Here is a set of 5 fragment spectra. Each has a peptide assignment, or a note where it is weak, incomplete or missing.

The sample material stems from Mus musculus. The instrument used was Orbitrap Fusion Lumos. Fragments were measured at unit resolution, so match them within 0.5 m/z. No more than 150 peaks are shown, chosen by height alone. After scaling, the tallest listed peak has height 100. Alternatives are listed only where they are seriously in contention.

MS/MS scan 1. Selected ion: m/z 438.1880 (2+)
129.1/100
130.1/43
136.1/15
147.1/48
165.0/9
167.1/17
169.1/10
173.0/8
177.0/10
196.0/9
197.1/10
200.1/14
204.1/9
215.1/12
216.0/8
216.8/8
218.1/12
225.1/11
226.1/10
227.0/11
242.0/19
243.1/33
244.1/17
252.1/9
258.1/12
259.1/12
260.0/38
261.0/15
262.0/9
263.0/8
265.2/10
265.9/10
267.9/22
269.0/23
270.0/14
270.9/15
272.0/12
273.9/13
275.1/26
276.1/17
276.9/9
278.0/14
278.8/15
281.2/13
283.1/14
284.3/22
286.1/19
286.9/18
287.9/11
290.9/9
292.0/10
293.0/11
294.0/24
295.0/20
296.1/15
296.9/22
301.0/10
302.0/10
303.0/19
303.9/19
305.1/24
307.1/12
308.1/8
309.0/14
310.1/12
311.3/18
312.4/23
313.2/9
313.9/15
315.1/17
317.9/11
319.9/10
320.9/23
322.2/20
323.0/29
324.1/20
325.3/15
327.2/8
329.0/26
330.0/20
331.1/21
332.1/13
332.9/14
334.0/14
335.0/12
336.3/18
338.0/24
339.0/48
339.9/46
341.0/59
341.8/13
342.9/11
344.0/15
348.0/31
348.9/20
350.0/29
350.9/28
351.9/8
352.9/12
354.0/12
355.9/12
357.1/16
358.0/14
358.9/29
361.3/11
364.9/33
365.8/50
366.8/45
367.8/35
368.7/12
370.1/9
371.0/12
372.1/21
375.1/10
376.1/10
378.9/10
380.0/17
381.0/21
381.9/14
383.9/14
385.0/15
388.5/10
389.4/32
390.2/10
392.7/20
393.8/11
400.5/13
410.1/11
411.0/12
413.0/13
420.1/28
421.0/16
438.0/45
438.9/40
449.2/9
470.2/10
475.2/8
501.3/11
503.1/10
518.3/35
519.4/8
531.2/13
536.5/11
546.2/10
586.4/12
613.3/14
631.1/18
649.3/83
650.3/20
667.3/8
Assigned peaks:
129.1: y1-H2O+
147.1: y1+
218.1: y2+
243.1: b2-NH3+
260.0: b2+
275.1: y3+
389.4: prec-H3PO4++
410.1: b3-NH3+
449.2: y5+
518.3: y6-H3PO4+
519.4: y6-H3PO4+ M+1
649.3: y7-H3PO4+
650.3: y7-H3PO4+ M+1
Peptide: KMS[Phospho]SSGAK (prob. 0.50); KMSS[Phospho]SGAK (prob. 0.25); KMSSS[Phospho]GAK (prob. 0.25)
These differ only in where the modification sits.
From protein: 2',3'-cyclic-nucleotide 3'-phosphodiesterase (Cnp, P16330)

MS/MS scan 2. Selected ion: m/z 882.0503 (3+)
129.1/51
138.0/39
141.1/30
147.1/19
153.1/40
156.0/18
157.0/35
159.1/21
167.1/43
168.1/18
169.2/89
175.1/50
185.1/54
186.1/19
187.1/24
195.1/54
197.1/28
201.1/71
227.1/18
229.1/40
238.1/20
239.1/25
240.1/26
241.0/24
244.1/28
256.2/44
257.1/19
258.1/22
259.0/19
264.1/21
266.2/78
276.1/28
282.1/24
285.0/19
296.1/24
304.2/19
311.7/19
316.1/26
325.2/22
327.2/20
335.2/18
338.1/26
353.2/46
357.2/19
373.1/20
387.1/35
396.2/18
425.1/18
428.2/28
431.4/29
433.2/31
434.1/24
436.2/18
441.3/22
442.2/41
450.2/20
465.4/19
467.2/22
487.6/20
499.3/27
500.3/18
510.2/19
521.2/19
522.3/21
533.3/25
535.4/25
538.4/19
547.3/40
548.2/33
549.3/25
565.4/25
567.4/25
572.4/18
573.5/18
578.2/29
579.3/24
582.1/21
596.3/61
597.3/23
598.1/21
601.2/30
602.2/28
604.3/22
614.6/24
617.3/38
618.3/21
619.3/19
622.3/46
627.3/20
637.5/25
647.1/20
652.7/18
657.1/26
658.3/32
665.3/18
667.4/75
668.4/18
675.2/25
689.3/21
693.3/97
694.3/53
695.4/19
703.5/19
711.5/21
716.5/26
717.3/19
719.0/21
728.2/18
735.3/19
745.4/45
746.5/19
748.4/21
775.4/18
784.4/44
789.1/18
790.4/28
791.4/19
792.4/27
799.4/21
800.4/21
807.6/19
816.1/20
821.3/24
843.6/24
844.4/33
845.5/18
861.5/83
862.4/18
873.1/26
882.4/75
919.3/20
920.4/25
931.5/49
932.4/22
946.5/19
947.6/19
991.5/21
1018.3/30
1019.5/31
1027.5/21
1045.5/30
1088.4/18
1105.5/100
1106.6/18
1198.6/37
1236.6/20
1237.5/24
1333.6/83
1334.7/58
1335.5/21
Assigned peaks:
167.1: a2+
175.1: y1+
195.1: b2+
238.1: a3+
266.2: b3+
304.2: y2+
311.7: b7++
431.4: b10++
433.2: y3+
450.2: b5+
533.3: b6-H2O+
548.2: y4+
604.3: b7-H2O+
617.3: y5-H3PO4+
622.3: b7+
693.3: b8+
694.3: b8+ M+1
745.4: y6-H3PO4+
746.5: y6-H3PO4+ M+1
790.4: b9+
861.5: b10+
862.4: b10+ M+1
931.5: y8-H3PO4+
932.4: y8-H3PO4+ M+1
1045.5: b12+
1105.5: y10-H3PO4+
1236.6: y11-H3PO4+
1333.6: y12-H3PO4+
1334.7: y12-H3PO4+ M+1
Peptide: GHAPSTAAPAPSPAPMSSSVQS[Phospho]DEER (prob. 0.98)
Formula: C105H167N32O44PS
Calculated monoisotopic mass: 2643.1272 Da
From protein: Transmembrane protein 163 (Tmem163, Q8C996)
Order not shown by the fragments: G1-H2, P4-S5, T6-A7, P11-S12, P13-S22

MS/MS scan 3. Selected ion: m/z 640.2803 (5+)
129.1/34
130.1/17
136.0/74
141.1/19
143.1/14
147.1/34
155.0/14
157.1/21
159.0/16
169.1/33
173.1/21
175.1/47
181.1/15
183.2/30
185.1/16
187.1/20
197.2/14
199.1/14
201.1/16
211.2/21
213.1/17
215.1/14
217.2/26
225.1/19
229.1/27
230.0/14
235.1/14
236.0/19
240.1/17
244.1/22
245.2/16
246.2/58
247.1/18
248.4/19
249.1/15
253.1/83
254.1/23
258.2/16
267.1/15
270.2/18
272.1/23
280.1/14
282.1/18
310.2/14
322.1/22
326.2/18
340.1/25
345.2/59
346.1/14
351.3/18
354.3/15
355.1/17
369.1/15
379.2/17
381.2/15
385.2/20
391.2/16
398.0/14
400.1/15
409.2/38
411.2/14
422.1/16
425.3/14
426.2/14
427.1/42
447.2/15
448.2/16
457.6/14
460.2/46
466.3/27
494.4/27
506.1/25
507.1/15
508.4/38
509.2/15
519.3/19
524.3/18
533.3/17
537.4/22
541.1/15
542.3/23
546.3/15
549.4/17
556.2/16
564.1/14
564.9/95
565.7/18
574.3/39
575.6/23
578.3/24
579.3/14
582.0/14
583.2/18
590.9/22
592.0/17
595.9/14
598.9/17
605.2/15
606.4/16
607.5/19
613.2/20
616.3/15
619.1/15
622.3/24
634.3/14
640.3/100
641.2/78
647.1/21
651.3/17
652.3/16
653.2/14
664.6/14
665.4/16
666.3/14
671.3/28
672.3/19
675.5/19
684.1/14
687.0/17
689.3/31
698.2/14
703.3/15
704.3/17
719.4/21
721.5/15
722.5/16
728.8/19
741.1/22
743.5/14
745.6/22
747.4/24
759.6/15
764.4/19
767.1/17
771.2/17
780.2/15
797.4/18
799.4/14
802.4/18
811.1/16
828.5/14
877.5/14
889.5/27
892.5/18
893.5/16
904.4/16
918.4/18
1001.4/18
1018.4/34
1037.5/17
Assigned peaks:
136.0: Y immonium
157.1: y1-H2O+
175.1: y1+
225.1: a2+
235.1: b2-H2O+
246.2: y2+
253.1: b2+
322.1: b3-H2O+
340.1: b3+
345.2: y3+
409.2: b4-H2O+ or b11-H3PO4+++
427.1: b4+
460.2: y4+
524.3: b5+
574.3: y5+
671.3: b6+ or y6-H2O+
689.3: y6+
802.4: y7+
889.5: y8+
1018.4: y9+
Peptide: DHSSPFYS[Phospho]PSHNGLLADHHESLDNDVAR (prob. 0.85); DHSSPFYSPS[Phospho]HNGLLADHHESLDNDVAR (prob. 0.05); DHSS[Phospho]PFYSPSHNGLLADHHESLDNDVAR (prob. 0.05)
These differ only in where the modification sits.
Formula: C133H194N41O50P
Calculated monoisotopic mass: 3196.3636 Da
From protein: PALM2-AKAP2 fusion protein (Pakap, O54931)
Order not shown by the fragments: D1-H2, F6-H19

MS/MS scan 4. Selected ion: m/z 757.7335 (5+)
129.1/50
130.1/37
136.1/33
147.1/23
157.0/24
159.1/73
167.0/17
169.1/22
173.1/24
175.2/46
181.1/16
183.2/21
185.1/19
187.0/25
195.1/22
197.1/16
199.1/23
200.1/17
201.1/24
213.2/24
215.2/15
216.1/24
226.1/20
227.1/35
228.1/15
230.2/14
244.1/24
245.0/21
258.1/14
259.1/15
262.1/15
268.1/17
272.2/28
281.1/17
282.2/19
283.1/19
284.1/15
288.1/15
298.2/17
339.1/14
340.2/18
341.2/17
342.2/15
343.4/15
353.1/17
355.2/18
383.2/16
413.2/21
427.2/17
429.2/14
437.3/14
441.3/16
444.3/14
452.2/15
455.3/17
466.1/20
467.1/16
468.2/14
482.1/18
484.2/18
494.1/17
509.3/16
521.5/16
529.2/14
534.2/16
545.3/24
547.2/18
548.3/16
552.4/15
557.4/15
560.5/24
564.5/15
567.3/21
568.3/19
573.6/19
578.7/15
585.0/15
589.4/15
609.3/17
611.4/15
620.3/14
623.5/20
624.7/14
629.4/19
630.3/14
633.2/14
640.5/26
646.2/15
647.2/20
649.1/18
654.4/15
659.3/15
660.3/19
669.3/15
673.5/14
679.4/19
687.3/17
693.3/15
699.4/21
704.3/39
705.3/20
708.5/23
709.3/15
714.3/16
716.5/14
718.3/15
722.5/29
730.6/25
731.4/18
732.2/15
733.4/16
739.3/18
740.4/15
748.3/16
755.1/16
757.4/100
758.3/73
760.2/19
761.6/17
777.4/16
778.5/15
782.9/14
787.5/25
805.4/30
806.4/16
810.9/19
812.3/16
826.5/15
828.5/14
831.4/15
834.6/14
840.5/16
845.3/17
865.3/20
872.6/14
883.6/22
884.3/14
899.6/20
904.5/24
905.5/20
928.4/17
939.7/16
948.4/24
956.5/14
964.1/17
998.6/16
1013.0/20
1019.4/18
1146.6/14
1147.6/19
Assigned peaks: none made
Peptide: not identified

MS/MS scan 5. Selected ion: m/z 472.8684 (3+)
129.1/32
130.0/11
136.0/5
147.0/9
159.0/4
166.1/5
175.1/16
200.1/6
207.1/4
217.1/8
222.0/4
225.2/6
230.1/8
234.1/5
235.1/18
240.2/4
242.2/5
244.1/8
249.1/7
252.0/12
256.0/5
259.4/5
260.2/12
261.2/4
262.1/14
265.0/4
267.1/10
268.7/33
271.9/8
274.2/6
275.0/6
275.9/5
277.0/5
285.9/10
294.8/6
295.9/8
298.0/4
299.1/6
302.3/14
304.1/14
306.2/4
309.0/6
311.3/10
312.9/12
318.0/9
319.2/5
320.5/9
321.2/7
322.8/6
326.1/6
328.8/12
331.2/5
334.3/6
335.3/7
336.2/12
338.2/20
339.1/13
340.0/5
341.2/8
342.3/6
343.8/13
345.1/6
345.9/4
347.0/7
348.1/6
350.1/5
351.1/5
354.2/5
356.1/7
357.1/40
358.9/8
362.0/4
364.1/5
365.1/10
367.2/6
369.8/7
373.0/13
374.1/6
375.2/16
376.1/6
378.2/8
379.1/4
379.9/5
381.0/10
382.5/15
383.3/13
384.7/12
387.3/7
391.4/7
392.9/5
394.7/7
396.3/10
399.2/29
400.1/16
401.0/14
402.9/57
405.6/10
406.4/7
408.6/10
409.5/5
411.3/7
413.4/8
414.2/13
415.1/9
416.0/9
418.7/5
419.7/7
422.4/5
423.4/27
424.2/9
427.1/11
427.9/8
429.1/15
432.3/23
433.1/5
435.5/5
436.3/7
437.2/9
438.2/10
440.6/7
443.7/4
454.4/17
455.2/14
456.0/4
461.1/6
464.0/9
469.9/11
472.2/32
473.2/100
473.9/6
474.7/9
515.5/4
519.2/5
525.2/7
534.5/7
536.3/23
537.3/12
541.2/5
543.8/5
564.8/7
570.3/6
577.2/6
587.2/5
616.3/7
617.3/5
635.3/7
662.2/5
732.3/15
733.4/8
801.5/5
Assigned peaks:
175.1: y1+
234.1: b2-H2O+
235.1: b2-NH3+
252.0: b2+
262.1: y2+
268.7: y4++
399.2: y3+
432.3: b7-H2O++
536.3: y4+
635.3: y5+
Peptide: NHEHS[Phospho]PVHHSR (prob. 0.99)
Formula: C55H82N23O20P
Calculated monoisotopic mass: 1415.5844 Da
From protein: USP6 N-terminal-like protein (Usp6nl, Q80XC3)
Order not shown by the fragments: N1-H2, E3-P6